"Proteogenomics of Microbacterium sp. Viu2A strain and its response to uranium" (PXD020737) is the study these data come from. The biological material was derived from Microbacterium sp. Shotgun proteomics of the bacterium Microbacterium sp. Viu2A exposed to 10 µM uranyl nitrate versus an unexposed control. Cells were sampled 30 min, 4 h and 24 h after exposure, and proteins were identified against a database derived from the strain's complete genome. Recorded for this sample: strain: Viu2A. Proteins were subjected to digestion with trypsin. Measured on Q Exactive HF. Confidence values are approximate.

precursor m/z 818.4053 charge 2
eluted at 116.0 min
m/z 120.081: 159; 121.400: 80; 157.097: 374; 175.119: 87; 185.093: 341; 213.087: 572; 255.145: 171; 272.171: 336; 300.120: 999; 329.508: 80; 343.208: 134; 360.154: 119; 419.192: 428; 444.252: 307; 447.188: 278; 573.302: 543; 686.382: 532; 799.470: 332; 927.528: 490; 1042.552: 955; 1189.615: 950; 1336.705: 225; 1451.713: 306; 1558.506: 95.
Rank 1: SPDFFDQLIETAPR 0.99
Formula: C74H110N18O24 | Theoretical neutral mass: 1634.7940 Da | Share of listed intensity explained: 97% | Cleavages seen: 12 of 13 | Measured neutral mass: 1634.796 Da
Fragment matches:
b3: 300.120
y9: 1042.552
y10: 1189.615
internal-PD: 213.087
y5: 573.302
y6: 686.382
y8: 927.528
a4: 419.192
a2: 157.097
b2: 185.093
y2: 272.171
y7: 799.470
y4: 444.252
y12: 1451.713
b4: 447.188
y11: 1336.705
y2-NH3: 255.145
imm F: 120.081
y3: 343.208
internal-PDF: 360.154
y1: 175.119